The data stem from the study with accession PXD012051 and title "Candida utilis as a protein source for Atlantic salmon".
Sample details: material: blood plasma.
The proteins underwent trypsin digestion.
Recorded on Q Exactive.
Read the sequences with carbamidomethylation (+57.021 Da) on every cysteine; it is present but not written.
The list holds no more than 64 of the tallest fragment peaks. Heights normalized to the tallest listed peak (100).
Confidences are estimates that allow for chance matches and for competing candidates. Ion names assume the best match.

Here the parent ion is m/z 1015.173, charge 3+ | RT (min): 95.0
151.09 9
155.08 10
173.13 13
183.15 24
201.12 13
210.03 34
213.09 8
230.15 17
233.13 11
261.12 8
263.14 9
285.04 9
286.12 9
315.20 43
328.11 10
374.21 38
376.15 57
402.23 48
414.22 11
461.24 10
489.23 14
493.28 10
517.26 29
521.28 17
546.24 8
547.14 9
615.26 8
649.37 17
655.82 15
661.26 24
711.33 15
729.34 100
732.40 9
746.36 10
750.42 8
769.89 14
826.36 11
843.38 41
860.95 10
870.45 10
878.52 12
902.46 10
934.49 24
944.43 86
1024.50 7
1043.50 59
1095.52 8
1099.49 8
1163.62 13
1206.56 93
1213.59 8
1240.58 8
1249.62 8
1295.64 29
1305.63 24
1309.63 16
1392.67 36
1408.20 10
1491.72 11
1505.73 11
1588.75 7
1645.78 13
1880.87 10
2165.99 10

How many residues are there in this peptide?
27 amino acid residues.

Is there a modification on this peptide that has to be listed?
None to report.

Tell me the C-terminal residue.
Lysine, written K.

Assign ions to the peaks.
315.20  y(3)
402.23  y(4)
517.26  y(5)
729.34  y(7)
843.38  y(8)
944.43  y(9)
1043.50  y(10)
1206.56  y(11)
1305.63  y(12)
1392.67  y(13)
2165.99  y(20)
230.15  b(2)
750.42  b(6)
1163.62  b(10)
769.89  b(13)²⁺
201.12  y(2)-NH3
615.26  y(6)-NH3
711.33  y(7)-H2O
826.36  y(8)-NH3
732.40  b(6)-H2O
155.08  PG internal
213.09  PD internal
233.13  PY-CO internal
261.12  PY internal
263.14  VY internal
286.12  PGM internal
328.11  PDD internal
374.21  PLY internal
376.15  PYD internal
414.22  KPGM internal
489.23  PYDI internal
521.28  PLYF internal
546.24  PGMPY internal
649.37  PLYFK internal
661.26  PGMPYD internal

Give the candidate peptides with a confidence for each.
KTPLYFKPGMPYDISVYVTNPDDSPAK (0.99)

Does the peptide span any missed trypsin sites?
The missed-cleavage count is 1, with no cut after K1.

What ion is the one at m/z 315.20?
m/z 315.20 is assigned as y(3), that is, the last 3 residues (PAK), charge 1+.

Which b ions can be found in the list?
b2, b6, b10 and b13.

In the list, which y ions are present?
y3, y4, y5, y7, y8, y9, y10, y11, y12, y13 and y20.